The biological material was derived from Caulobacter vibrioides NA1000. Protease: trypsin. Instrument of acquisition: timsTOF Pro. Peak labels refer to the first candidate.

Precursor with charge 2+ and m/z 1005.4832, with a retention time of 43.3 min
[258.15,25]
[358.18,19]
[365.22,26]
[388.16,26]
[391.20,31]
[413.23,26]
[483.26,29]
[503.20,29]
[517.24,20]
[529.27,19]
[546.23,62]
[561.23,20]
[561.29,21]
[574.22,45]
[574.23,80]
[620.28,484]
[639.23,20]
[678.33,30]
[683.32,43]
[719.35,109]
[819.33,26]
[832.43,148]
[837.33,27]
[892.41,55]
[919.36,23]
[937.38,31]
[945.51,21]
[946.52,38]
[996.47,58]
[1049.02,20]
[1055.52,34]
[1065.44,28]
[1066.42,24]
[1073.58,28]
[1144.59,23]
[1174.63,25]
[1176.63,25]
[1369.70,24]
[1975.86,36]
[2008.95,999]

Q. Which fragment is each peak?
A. 620.28 [y5] | 832.43 [y7] | 719.35 [y6] | 574.23 [b5] | 546.23 [y4-NH3] | 996.47 [precursor-H2O 2+] | 937.38 [b8] | 503.20 [b4] | 1065.44 [b10] | 1073.58 [y10] | 388.16 [b3] | 1174.63 [y11] | 919.36 [b8-H2O] | 945.51 [y8]

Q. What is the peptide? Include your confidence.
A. NLC(cam)DADFTGAILVGC(cam)DLR
Probability correct: 90%